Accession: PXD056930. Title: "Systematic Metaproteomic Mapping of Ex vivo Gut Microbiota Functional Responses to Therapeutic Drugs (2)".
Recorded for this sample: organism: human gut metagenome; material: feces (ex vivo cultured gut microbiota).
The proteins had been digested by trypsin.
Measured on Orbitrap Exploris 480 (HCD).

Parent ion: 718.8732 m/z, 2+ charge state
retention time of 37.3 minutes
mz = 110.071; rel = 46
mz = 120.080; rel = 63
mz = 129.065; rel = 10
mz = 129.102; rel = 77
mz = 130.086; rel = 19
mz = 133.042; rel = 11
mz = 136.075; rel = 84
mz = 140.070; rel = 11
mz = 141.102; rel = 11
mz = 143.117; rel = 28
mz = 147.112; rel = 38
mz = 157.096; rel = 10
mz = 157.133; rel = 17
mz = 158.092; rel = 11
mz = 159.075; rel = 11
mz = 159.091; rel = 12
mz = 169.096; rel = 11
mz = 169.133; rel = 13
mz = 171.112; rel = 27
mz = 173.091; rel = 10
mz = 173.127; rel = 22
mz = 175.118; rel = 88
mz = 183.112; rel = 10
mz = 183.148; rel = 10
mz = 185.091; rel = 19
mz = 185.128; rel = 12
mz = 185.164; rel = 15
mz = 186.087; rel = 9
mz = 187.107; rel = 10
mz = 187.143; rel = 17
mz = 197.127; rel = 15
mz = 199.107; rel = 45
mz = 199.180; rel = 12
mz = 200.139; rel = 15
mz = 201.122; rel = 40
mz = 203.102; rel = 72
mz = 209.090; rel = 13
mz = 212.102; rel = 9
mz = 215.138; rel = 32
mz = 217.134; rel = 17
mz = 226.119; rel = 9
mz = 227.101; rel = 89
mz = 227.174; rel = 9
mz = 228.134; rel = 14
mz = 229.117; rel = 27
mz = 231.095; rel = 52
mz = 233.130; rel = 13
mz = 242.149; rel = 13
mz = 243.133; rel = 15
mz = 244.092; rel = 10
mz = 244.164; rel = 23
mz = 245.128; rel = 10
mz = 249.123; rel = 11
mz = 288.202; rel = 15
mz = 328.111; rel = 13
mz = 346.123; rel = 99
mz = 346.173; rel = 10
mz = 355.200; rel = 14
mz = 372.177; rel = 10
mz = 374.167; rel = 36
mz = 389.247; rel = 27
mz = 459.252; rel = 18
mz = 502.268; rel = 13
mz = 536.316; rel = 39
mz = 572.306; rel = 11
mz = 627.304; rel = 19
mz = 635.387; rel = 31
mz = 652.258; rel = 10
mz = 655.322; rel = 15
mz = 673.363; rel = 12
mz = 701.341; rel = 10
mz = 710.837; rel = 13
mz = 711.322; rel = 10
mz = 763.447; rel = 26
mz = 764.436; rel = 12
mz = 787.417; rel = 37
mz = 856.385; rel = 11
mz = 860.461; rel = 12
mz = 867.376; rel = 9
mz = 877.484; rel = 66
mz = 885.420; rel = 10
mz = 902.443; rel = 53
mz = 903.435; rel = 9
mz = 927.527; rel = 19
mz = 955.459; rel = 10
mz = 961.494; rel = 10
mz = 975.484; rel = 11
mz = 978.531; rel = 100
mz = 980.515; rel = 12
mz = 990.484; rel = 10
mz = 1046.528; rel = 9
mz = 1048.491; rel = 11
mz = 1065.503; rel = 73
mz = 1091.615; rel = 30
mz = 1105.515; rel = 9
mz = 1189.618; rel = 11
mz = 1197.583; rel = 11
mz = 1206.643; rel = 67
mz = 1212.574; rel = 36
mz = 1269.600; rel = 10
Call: TEDLTNQVFTIR, confident, 99%
Elemental formula: C62H101N17O22
Calculated mass: 1435.7307 Da
Explained intensity: 35%
Bonds covered: 10 of 11
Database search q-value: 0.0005
Neutral mass: 1435.732 Da
Specificity: one end was not made by the enzyme
Residues whose order the peaks leave open: T1-E2
Identified fragments: immonium F 120.080, y1-NH3 158.092, y1 175.118, a2 203.102, b2 231.095, y2 288.202, b3-H2O 328.111, b3 346.123, y3 389.247, y4 536.316, y5 635.387, y6 763.447, y7-NH3 860.461, y7 877.484, y8 978.531, b9 1048.491, y9 1091.615, y10-NH3 1189.618, y10 1206.643